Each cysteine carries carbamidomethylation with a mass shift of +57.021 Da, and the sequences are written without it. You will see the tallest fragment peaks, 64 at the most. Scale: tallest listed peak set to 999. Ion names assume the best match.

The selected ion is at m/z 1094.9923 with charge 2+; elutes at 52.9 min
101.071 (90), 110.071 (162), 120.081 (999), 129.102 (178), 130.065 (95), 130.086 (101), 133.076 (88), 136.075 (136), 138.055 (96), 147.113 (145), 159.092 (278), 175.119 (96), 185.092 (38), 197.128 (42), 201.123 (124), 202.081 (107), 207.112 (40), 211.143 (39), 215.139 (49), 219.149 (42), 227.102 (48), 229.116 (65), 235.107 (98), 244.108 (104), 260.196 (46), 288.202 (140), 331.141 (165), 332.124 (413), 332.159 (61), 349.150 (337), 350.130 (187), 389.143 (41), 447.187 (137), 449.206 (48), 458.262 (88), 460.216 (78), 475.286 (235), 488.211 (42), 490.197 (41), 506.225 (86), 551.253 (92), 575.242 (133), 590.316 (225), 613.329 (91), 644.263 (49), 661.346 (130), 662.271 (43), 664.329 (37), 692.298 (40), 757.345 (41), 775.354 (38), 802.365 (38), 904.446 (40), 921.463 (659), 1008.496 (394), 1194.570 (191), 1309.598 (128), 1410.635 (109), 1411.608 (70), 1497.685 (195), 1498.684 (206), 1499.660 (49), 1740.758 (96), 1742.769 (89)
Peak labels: y1 +K (147.113), y2 +I (260.196), y4 +QS (475.286), y5 +D (590.316), y6 +A (661.346), y8 +PY (921.463), y9 +S (1008.496), y10 +W (1194.570), y11 +D (1309.598), y12 +T (1410.635), y13 +S (1497.685), y15 +GW (1740.758), b3 +N[+0.9840]SF (350.130), b4 +V (449.206), b5 +G (506.225), b6 +W (692.298), y1-18 (129.102), y1-17 (130.086), y4-17 (458.262), y8-17 (904.446), b3-18 (332.124), b5-18 (488.211), internal SP (185.092), internal SI (201.123), internal SF-28 (207.112), internal SF (235.107), internal GW (244.108), internal GWS (331.141), internal PYA (332.159), internal DWS (389.143), internal PYAD (447.187), internal PYADQ (575.242), internal PYADQS (662.271), imm. Q (101.071), imm. F (120.081), imm. Y (136.075), imm. W (159.092), y13 M+1 (1498.684)
Leading candidate: N[+0.9840]SFVGWSTDWSPYADQSIK [moderate]
Precursor neutral mass: 2187.970 Da

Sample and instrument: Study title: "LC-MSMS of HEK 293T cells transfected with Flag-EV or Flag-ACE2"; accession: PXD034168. The sample derives from Homo sapiens. Sample details: strain: HEK293T; material: cell lysate; genotype: Flag-ACE2 overexpression; treatment: bait: Flag-ACE2; extract: anti-FLAG M2 immunoprecipitation, whole gel lane. The digestion used trypsin. The peptide ions were fragmented by HCD; the mass spectrometer was Q Exactive HF.